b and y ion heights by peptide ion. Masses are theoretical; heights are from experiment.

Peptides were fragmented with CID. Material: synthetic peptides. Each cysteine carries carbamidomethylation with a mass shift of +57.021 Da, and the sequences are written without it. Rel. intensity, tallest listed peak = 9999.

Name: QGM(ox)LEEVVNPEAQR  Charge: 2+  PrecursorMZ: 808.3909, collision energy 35
303.178 : 350 y(2)
333.123 : 291 b(3)
374.215 : 980 y(3)
407.214 : 28 y(7)^2
446.207 : 249 b(4)
503.257 : 267 y(4)
521.270 : 50 y(9)^2
575.249 : 584 b(5)
600.310 : 9154 y(5)
642.333 : 102 y(11)^2
704.292 : 626 b(6)
714.353 : 9999 y(6)
744.362 : 216 y(13)^2
813.421 : 1025 y(7)
902.429 : 2646 b(8)
912.490 : 2654 y(8)
1016.472 : 2438 b(9)
1041.532 : 3305 y(9)
1113.525 : 60 b(10)
1170.575 : 1218 y(10)
1242.567 : 288 b(11)
1283.659 : 698 y(11)
1313.604 : 188 b(12)
1430.694 : 62 y(12)
1441.663 : 310 b(13)
1487.716 : 17 y(13)

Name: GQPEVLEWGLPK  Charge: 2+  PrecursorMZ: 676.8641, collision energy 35
244.166 : 397 y(2)
283.140 : 13 b(3)
357.250 : 347 y(3)
365.200 : 47 y(6)^2
412.183 : 208 b(4)
414.271 : 456 y(4)
421.742 : 19 y(7)^2
471.276 : 51 y(8)^2
511.251 : 254 b(5)
584.324 : 9999 y(10)^2
600.350 : 308 y(5)
624.335 : 447 b(6)
648.353 : 426 y(11)^2
729.393 : 397 y(6)
753.378 : 264 b(7)
842.477 : 500 y(7)
939.457 : 309 b(8)
941.545 : 834 y(8)
996.479 : 480 b(9)
1070.588 : 40 y(9)
1109.563 : 805 b(10)
1167.641 : 1565 y(10)
1206.615 : 79 b(11)

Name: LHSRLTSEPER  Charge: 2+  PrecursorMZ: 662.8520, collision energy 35
251.150 : 1532 b(2)
304.162 : 53 y(2)
304.187 : 53 b(5)^2
309.148 : 116 y(5)^2
338.182 : 202 b(3)
354.711 : 57 b(6)^2
401.214 : 6313 y(3)
416.214 : 131 y(7)^2
462.749 : 140 b(8)^2
494.265 : 1027 y(8)^2
494.283 : 1027 b(4)
511.275 : 476 b(9)^2
530.257 : 2871 y(4)
537.781 : 871 y(9)^2
575.796 : 463 b(10)^2
606.310 : 1478 y(10)^2
607.367 : 806 b(5)
617.289 : 1813 y(5)
708.415 : 190 b(6)
718.337 : 1007 y(6)
795.447 : 1189 b(7)
831.421 : 1774 y(7)
924.490 : 9999 b(8)
987.522 : 106 y(8)
1021.543 : 110 b(9)
1074.554 : 186 y(9)
1150.585 : 4375 b(10)

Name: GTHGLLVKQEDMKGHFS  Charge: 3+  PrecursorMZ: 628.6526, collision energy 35
224.103 : 78 y(4)^2
253.118 : 1037 y(2)
288.150 : 124 y(5)^2
290.166 : 162 b(6)^2
296.135 : 1185 b(3)
353.157 : 629 b(4)
353.671 : 1060 y(6)^2
390.177 : 149 y(3)
411.184 : 489 y(7)^2
447.199 : 635 y(4)
466.241 : 1217 b(5)
467.777 : 1126 b(9)^2
532.298 : 1572 b(10)^2
539.735 : 1356 y(9)^2
575.294 : 1126 y(5)
579.325 : 3599 b(6)
589.812 : 2269 b(11)^2
603.782 : 1683 y(10)^2
653.316 : 1236 y(11)^2
655.332 : 629 b(12)^2
678.393 : 2798 b(7)
706.334 : 1882 y(6)
709.858 : 3435 y(12)^2
719.380 : 793 b(13)^2
747.890 : 402 b(14)^2
766.401 : 2398 y(13)^2
794.911 : 9999 y(14)^2
806.488 : 923 b(8)
816.420 : 4566 b(15)^2
821.361 : 2441 y(7)
863.441 : 687 y(15)^2
934.547 : 206 b(9)
950.404 : 1102 y(8)
1063.589 : 582 b(10)
1078.462 : 505 y(9)
1178.616 : 360 b(11)
1206.557 : 50 y(10)
1305.626 : 63 y(11)
1309.657 : 40 b(12)
1494.773 : 20 b(14)

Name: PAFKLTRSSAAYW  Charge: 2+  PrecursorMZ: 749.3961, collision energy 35
316.166 : 321 b(3)
368.160 : 911 y(2)
439.198 : 76 y(3)
444.261 : 394 b(4)
451.266 : 27 b(8)^2
494.782 : 80 b(9)^2
510.235 : 80 y(4)
527.769 : 24 y(9)^2
530.301 : 491 b(10)^2
557.345 : 628 b(5)
565.819 : 2276 b(11)^2
591.817 : 123 y(10)^2
597.267 : 50 y(5)
647.351 : 9999 b(12)^2
658.392 : 191 b(6)
665.351 : 601 y(11)^2
684.299 : 97 y(6)
700.870 : 164 y(12)^2
814.493 : 588 b(7)
840.400 : 405 y(7)
901.525 : 257 b(8)
941.448 : 1489 y(8)
988.557 : 377 b(9)
1054.532 : 1644 y(9)
1059.595 : 835 b(10)
1130.632 : 2174 b(11)
1182.627 : 452 y(10)
1293.695 : 554 b(12)
1329.695 : 222 y(11)
1400.732 : 25 y(12)

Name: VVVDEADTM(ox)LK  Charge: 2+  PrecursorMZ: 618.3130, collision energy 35
199.144 : 2315 b(2)
260.197 : 361 y(2)
298.213 : 976 b(3)
312.157 : 6 y(5)^2
407.232 : 690 y(3)
412.197 : 86 y(7)^2
413.239 : 763 b(4)
469.710 : 79 y(8)^2
508.280 : 1544 y(4)
519.245 : 4868 y(9)^2
542.282 : 1229 b(5)
568.779 : 569 y(10)^2
613.319 : 3 b(6)
623.307 : 720 y(5)
694.344 : 3779 y(6)
728.346 : 788 b(7)
823.387 : 2096 y(7)
829.394 : 341 b(8)
938.414 : 5698 y(8)
976.429 : 365 b(9)
1037.482 : 9999 y(9)
1089.513 : 595 b(10)
1136.550 : 178 y(10)

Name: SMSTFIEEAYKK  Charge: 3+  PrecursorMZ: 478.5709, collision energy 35
147.113 : 12 y(1)
219.080 : 511 b(2)
255.158 : 15 y(4)^2
275.208 : 12 y(2)
306.112 : 33 b(3)
319.679 : 38 y(5)^2
384.200 : 25 y(6)^2
407.159 : 20 b(4)
438.271 : 51 y(3)
440.742 : 39 y(7)^2
509.308 : 37 y(4)
514.277 : 133 y(8)^2
554.228 : 9 b(5)
564.800 : 182 y(9)^2
608.316 : 9999 y(10)^2
638.351 : 41 y(5)
644.300 : 28 b(11)^2
673.837 : 401 y(11)^2
767.393 : 26 y(6)
796.355 : 5 b(7)
880.477 : 8 y(7)
925.397 : 4 b(8)
996.434 : 1 b(9)
1027.546 : 6 y(8)
1128.594 : 1 y(9)
1159.498 : 2 b(10)

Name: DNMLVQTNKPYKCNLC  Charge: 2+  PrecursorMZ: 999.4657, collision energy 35
292.133 : 66 y(2)
361.118 : 719 b(3)
406.175 : 249 y(3)
474.202 : 596 b(4)
566.206 : 442 y(4)
571.287 : 303 b(10)^2
573.270 : 1133 b(5)
649.305 : 455 y(10)^2
694.301 : 560 y(5)
701.329 : 797 b(6)
713.334 : 262 y(11)^2
762.869 : 1210 y(12)^2
802.376 : 1337 b(7)
819.411 : 876 y(13)^2
857.364 : 1636 y(6)
910.445 : 7953 b(15)^2
916.419 : 1372 b(8)
941.952 : 9999 y(15)^2
954.417 : 9408 y(7)
1044.514 : 984 b(9)
1082.512 : 1169 y(8)
1141.567 : 562 b(10)
1196.555 : 954 y(9)
1297.603 : 1016 y(10)
1304.630 : 720 b(11)
1425.661 : 1198 y(11)
1432.725 : 1001 b(12)
1524.730 : 616 y(12)
1592.756 : 176 b(13)
1637.814 : 57 y(13)
1706.799 : 233 b(14)

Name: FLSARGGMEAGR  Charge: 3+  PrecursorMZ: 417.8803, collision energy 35
152.092 : 2 y(3)^2
175.119 : 29 y(1)
216.614 : 15 y(4)^2
232.140 : 43 y(2)
261.160 : 1128 b(2)
282.134 : 25 y(5)^2
288.169 : 23 b(5)^2
303.178 : 105 y(3)
339.155 : 24 y(7)^2
345.190 : 20 b(7)^2
348.192 : 54 b(3)
410.710 : 75 b(8)^2
417.206 : 2 y(8)^2
419.229 : 1 b(4)
432.220 : 67 y(4)
452.725 : 175 y(9)^2
475.232 : 48 b(9)^2
496.241 : 9999 y(10)^2
539.261 : 6 b(11)^2
552.783 : 544 y(11)^2
563.261 : 49 y(5)
575.330 : 264 b(5)
620.282 : 16 y(6)
632.352 : 11 b(6)
677.304 : 14 y(7)
689.373 : 34 b(7)
820.413 : 10 b(8)
949.456 : 3 b(9)